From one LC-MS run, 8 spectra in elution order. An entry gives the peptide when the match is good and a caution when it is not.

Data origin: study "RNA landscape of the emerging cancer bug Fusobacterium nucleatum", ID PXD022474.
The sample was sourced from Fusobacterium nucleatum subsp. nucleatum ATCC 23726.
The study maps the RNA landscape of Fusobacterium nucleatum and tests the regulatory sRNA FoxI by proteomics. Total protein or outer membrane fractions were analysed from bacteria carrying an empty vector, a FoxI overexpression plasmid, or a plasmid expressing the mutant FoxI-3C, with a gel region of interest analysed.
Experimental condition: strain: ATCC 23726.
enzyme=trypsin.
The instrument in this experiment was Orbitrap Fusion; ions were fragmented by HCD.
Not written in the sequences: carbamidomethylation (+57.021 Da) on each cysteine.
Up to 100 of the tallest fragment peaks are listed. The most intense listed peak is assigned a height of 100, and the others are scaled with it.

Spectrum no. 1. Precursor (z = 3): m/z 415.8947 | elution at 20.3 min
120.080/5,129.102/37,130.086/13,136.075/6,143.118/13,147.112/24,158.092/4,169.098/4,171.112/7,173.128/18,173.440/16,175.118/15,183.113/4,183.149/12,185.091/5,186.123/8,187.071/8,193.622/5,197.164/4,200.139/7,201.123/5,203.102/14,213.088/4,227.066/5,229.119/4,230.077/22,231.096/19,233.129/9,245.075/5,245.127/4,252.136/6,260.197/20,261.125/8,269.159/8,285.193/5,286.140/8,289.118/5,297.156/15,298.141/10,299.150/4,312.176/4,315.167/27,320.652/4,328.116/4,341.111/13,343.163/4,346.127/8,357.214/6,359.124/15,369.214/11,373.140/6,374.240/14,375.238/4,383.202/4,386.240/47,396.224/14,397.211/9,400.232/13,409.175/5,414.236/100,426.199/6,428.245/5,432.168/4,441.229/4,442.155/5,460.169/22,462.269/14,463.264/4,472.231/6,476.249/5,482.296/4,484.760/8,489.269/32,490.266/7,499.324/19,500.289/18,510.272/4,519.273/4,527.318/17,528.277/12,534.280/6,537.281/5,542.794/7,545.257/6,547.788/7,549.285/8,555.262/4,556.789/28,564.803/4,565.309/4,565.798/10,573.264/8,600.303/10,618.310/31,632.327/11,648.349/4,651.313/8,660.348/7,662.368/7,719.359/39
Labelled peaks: [(147.112, "y1"), (260.197, "y2"), (374.240, "y3"), (489.269, "y4"), (618.310, "y5"), (719.359, "y6"), (186.123, "b2"), (315.167, "b3"), (414.236, "b4"), (527.318, "b5"), (129.102, "y1-H2O"), (130.086, "y1-NH3"), (357.214, "y3-NH3"), (600.303, "y5-H2O"), (169.098, "b2-NH3"), (297.156, "b3-H2O"), (298.141, "b3-NH3"), (396.224, "b4-H2O"), (397.211, "b4-NH3"), (386.240, "a4"), (499.324, "a5"), (286.140, "internal GEV"), (328.116, "internal TEN(deam)-H2O"), (343.163, "internal N(deam)NI"), (346.127, "internal TEN(deam)"), (460.169, "internal TEN(deam)N")]
Best candidate: KGEVITEN(deam)NIK (very high)
Error: +0.8 ppm | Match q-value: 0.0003 | Protein: Pseudaminic acid synthase (pseI, D5RFF8) | Location: 456-466

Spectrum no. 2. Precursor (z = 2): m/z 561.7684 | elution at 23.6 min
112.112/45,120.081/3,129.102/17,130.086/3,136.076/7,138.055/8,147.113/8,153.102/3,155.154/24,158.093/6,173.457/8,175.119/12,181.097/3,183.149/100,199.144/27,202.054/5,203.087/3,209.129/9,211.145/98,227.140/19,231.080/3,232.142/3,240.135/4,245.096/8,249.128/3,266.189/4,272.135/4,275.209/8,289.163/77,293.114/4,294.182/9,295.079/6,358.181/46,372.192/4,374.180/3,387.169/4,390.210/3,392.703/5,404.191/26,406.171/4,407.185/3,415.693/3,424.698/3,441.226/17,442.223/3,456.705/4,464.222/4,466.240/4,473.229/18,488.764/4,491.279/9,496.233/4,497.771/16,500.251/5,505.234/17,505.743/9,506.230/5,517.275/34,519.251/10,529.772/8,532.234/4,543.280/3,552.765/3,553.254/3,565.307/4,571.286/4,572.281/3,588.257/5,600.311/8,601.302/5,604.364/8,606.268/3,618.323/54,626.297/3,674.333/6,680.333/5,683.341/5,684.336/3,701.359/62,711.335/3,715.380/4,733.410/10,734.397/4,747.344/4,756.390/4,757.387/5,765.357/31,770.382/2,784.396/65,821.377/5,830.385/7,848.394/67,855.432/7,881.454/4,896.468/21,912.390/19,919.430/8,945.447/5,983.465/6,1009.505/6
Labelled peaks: [(175.119, "y1"), (232.142, "y2"), (289.163, "y3"), (404.191, "y4"), (517.275, "y5"), (618.323, "y6"), (765.357, "y7"), (227.140, "b2"), (358.181, "b3"), (606.268, "b5"), (158.093, "y1-NH3"), (272.135, "y3-NH3"), (500.251, "y5-NH3"), (600.311, "y6-H2O"), (601.302, "y6-NH3"), (701.359, "y7-CH4SO"), (747.344, "y7-H2O"), (374.180, "y7-H2O++"), (209.129, "b2-H2O"), (588.257, "b5-H2O"), (770.382, "b7-CH4SO"), (199.144, "a2"), (529.772, "parent-CH4SO++"), (552.765, "parent-H2O++"), (553.254, "parent-NH3++")]
Best candidate: (ac)-IAMM(ox)TLDGGR (high)
Error: +1.2 ppm | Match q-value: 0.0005 | Protein: Acyl-CoA dehydrogenase, C-terminal domain protein (bcd2, D5RDU9) | Location: 236-245

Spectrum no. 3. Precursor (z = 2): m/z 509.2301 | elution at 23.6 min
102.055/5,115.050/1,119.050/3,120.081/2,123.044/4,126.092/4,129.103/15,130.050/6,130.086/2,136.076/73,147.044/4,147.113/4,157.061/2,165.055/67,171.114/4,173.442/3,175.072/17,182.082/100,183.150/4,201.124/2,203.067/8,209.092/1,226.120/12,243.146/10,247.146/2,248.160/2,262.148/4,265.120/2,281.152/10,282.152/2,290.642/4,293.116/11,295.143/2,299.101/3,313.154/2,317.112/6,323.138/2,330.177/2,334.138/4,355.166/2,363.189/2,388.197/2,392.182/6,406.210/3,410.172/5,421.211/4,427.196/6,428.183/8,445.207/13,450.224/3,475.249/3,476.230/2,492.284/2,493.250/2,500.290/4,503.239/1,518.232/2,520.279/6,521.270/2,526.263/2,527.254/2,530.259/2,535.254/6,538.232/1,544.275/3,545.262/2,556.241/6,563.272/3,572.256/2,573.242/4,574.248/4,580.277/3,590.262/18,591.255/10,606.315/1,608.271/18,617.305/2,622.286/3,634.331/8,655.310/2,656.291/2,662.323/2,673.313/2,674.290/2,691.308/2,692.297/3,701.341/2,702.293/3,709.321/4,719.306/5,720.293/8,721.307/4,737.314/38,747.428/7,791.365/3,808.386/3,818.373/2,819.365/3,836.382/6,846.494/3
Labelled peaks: [(182.082, "y1"), (281.152, "y2"), (203.067, "b2"), (317.112, "b3"), (445.207, "b4"), (608.271, "b5"), (737.314, "b6"), (836.382, "b7"), (392.182, "y3-H2O"), (299.101, "b3-H2O"), (427.196, "b4-H2O"), (428.183, "b4-NH3"), (590.262, "b5-H2O"), (719.306, "b6-H2O"), (720.293, "b6-NH3"), (818.373, "b7-H2O"), (175.072, "a2"), (580.277, "a5"), (709.321, "a6"), (808.386, "a7"), (243.146, "internal NK"), (265.120, "internal YE-CO"), (293.116, "internal YE"), (330.177, "internal SNK"), (406.210, "internal NKY"), (421.211, "internal KYE"), (520.279, "internal KYEV"), (535.254, "internal NKYE"), (102.055, "Imm-E"), (136.076, "Imm-Y")]
Best candidate: DSNKYEVY (very high)
Error: +0.5 ppm | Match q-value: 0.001 | Protein: Major outer membrane protein (HMPREF0397_1003, D5RCR8) | Location: 308-315

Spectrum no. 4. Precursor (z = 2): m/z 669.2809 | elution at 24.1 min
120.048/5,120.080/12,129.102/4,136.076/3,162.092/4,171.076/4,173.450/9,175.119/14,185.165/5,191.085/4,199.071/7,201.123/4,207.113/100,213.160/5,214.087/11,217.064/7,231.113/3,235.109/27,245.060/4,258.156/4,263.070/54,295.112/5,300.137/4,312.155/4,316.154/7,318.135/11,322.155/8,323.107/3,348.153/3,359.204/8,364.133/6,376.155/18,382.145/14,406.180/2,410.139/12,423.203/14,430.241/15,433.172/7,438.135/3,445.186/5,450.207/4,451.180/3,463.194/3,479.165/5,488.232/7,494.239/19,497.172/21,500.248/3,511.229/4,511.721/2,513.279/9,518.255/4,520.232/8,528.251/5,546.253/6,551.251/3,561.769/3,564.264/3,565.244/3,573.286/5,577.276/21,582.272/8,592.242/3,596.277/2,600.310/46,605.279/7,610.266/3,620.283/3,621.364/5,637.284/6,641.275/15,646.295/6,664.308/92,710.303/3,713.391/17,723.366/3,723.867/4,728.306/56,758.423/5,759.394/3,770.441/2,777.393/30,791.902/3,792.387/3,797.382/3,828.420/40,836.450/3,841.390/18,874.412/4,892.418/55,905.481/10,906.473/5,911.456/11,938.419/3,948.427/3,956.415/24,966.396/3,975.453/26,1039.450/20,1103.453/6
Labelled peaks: [(175.119, "y1"), (641.275, "y5"), (728.306, "y6"), (841.390, "y7"), (956.415, "y8"), (1103.453, "y9"), (235.109, "b2"), (382.145, "b3"), (497.172, "b4"), (1039.450, "y9-CH4SO"), (364.133, "b3-H2O"), (433.172, "b4-CH4SO"), (546.253, "b5-CH4SO"), (592.242, "b5-H2O"), (207.113, "a2"), (637.284, "parent-CH4SO++"), (376.155, "internal M(ox)DL"), (410.139, "internal FM(ox)D"), (120.080, "Imm-F")]
Best candidate: SFM(ox)DLSMATM(diox)R (low) or SFM(ox)DLSM(diox)ATMR (low)
Too few site-determining ions to place the modification firmly.
Protein: ADP-L-glycero-D-manno-heptose-6-epimerase (hldD, Q8RIA5) | Location: 253-263

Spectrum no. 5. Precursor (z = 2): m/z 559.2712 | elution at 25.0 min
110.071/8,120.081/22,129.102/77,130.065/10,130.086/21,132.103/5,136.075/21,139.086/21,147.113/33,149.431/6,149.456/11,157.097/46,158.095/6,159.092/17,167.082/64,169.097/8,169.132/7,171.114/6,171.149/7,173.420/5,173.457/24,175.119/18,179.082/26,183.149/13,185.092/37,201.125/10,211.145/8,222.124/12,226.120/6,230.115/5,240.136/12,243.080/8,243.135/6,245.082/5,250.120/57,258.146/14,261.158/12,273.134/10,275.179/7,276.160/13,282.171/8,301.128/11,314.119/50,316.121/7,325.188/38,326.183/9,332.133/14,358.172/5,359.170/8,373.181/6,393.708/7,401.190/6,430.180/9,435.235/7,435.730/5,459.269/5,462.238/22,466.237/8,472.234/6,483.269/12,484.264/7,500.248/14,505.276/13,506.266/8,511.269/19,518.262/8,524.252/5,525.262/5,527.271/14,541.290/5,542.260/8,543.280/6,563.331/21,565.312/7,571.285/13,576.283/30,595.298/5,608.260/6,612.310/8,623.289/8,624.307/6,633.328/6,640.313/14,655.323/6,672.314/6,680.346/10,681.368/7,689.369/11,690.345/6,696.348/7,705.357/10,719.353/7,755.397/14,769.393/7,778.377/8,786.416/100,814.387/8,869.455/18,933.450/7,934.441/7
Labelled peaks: [(147.113, "y1"), (276.160, "y2"), (462.238, "y3"), (576.283, "y4"), (689.369, "y5"), (786.416, "y6"), (393.708, "y6++"), (933.450, "y7"), (185.092, "b2"), (332.133, "b3"), (542.260, "b5"), (129.102, "y1-H2O"), (130.086, "y1-NH3"), (258.146, "y2-H2O"), (769.393, "y6-NH3"), (869.455, "y7-CH4SO"), (167.082, "b2-H2O"), (314.119, "b3-H2O"), (524.252, "b5-H2O"), (157.097, "a2"), (527.271, "parent-CH4SO++"), (325.188, "internal PIN"), (511.269, "internal PINW"), (640.313, "internal PINWE"), (159.092, "Imm-W")]
Best candidate: (+26)-ASM(ox)PINWEK (high)
Error: +0.4 ppm | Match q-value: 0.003 | Protein: ABC transporter, solute-binding protein (HMPREF0397_0121, D5RA86) | Location: 324-332

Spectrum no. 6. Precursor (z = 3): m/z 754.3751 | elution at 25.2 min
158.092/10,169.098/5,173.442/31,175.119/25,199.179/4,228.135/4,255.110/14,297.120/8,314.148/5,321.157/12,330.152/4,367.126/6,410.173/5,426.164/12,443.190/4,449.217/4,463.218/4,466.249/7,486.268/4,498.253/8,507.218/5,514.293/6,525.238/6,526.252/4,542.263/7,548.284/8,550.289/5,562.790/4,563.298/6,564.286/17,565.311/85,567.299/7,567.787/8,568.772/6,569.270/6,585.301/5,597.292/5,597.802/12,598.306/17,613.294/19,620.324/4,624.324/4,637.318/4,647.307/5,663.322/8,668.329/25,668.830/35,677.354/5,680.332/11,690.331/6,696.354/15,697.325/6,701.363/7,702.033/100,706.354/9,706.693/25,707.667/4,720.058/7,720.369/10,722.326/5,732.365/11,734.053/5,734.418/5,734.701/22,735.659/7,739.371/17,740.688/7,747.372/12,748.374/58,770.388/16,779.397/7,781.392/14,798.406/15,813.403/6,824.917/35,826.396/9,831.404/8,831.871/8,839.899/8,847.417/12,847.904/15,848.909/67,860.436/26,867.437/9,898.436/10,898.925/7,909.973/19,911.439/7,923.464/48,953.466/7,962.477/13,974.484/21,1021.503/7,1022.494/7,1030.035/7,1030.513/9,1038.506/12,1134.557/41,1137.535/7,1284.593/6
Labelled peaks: [(175.119, "y1"), (466.249, "y3"), (565.311, "y4"), (680.332, "y5"), (779.397, "y6"), (923.464, "y8"), (1134.557, "y10"), (567.787, "y10++"), (564.286, "b9++"), (848.909, "b15++"), (898.436, "b16++"), (962.477, "b17++"), (158.092, "y1-NH3"), (321.157, "y2-NH3"), (449.217, "y3-NH3"), (548.284, "y4-NH3"), (663.322, "y5-NH3"), (637.318, "y11-NH3++"), (255.110, "b2-NH3"), (953.466, "b8-H2O"), (839.899, "b15-H2O++"), (748.374, "parent-H2O+++"), (486.268, "internal REVT"), (624.324, "internal PAW(ox)RP")]
Best candidate: DREVTPAW(ox)RPNGSVDVQYR (very low)

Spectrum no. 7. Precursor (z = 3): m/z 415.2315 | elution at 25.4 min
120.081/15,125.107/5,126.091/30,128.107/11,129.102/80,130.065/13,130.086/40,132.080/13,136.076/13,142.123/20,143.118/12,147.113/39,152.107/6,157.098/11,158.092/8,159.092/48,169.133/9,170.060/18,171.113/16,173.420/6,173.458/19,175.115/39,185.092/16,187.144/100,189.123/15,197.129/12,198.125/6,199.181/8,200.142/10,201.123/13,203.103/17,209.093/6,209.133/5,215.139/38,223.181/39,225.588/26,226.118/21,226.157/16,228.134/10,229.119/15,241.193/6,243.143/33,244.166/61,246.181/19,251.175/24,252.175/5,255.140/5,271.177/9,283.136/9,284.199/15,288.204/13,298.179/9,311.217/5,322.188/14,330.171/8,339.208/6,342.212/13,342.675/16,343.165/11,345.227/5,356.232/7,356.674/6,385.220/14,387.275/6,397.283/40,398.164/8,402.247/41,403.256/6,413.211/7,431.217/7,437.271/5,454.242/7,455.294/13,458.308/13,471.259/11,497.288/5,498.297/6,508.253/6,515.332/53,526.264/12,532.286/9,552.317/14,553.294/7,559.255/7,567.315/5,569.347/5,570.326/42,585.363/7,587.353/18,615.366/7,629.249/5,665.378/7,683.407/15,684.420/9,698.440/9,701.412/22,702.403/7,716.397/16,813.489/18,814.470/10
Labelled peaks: [(288.204, "y2"), (402.247, "y3"), (515.332, "y4"), (701.412, "y5"), (171.113, "b1"), (158.092, "y1-NH3"), (271.177, "y2-NH3"), (385.220, "y3-NH3"), (413.211, "b6-NH3++"), (143.118, "a1"), (159.092, "Imm-W")]
Best candidate: (ac)-KEDKWLNIR (very low) or KEDK(ac)WLNIR (very low) or K(ac)EDKWLNIR (very low)
Too few site-determining ions to place the modification firmly.

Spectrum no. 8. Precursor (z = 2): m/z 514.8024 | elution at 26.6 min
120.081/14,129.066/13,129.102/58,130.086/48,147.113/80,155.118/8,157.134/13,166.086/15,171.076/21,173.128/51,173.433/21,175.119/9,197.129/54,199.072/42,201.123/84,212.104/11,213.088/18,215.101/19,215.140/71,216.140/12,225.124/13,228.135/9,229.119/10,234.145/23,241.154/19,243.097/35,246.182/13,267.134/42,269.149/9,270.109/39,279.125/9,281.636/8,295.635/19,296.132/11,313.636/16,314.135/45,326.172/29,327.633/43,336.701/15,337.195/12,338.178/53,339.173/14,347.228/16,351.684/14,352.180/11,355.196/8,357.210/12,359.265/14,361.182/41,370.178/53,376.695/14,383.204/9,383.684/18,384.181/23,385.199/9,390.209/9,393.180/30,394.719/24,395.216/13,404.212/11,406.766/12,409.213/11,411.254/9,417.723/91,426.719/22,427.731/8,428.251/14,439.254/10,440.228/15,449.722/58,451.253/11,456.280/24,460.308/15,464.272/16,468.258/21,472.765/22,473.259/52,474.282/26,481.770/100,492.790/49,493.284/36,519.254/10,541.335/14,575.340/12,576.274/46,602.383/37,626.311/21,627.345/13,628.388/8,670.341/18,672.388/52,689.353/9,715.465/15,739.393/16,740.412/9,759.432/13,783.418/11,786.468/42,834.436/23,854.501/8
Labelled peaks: [(147.113, "y1"), (246.182, "y2"), (359.265, "y3"), (602.383, "y5"), (715.465, "y6"), (243.097, "b2"), (314.135, "b3"), (670.341, "b6"), (783.418, "b7"), (129.102, "y1-H2O"), (130.086, "y1-NH3"), (456.280, "y4-H2O"), (409.213, "b4-H2O"), (383.204, "b7-H2O++"), (215.101, "a2")]
Best candidate: (+26)-TDAIKDLVK (moderate)